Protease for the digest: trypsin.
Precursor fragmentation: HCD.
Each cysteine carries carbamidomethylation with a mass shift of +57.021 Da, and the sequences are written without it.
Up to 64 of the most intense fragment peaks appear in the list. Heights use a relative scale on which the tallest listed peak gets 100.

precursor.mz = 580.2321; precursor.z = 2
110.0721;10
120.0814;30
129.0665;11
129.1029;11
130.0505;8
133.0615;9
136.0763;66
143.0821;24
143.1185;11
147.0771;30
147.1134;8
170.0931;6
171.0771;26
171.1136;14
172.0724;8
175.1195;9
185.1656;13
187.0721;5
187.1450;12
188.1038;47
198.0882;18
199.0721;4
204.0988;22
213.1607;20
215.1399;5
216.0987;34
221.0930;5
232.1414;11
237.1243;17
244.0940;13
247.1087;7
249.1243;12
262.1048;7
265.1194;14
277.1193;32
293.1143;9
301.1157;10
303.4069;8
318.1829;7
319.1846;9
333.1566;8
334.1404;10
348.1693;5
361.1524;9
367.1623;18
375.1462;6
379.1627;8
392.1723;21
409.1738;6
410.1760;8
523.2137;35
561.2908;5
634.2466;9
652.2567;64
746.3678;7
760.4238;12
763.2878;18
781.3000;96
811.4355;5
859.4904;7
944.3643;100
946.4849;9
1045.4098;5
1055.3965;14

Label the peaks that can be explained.
136.0763 imm. Y, 175.1195 y1, 188.1038 a2, 198.0882 b2-H2O, 199.0721 b2-NH3, 216.0987 b2, 232.1414 y2, 237.1243 internal-TY-CO, 247.1087 internal-TY-H2O, 265.1194 internal-TY, 293.1143 internal-YE, 361.1524 b3-H2O, 375.1462 y3-NH3, 379.1627 b3, 392.1723 y3, 523.2137 y4, 634.2466 y5-H2O, 652.2567 y5, 763.2878 y6-H2O, 781.3000 y6, 944.3643 y7, 1045.4098 y8

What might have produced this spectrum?
NTYEEMCGR (99%)
Probable second peptide in the scan: GNEVAKELGDK (2+, m/z 580.30): 147.1134 y1, 172.0724 b2, 301.1157 b3, 561.2908 y5, 760.4238 y7, 859.4904 y8